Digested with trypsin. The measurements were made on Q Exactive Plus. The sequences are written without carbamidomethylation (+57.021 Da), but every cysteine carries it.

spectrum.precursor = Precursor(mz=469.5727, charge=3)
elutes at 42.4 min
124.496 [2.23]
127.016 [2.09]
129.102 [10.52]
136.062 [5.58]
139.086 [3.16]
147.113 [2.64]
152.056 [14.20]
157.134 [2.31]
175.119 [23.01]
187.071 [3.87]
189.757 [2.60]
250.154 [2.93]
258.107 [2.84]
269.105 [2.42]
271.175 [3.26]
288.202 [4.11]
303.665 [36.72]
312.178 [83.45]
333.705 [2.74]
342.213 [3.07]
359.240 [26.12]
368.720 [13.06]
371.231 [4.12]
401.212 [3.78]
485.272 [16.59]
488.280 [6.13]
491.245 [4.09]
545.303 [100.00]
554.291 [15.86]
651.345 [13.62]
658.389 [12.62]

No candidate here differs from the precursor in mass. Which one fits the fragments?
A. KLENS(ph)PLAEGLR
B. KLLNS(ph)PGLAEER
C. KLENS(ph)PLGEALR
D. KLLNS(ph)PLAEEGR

KLENS(ph)PLGEALR, option C. Count of matched b and y ions: 6 for A, 1 for B, 8 for C and 1 for D.

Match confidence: high, 99%
Marked peaks: y(1) = 175.119, internal GE = 187.071, internal GEA = 258.107, y(2)-NH3 = 271.175, y(2) = 288.202, y(3)-NH3 = 342.213, y(3) = 359.240, b(3) = 371.231, b(4) = 485.272, y(4) = 488.280, y(5) = 545.303, b(5)-H3PO4 = 554.291, b(6)-H3PO4 = 651.345, y(6) = 658.389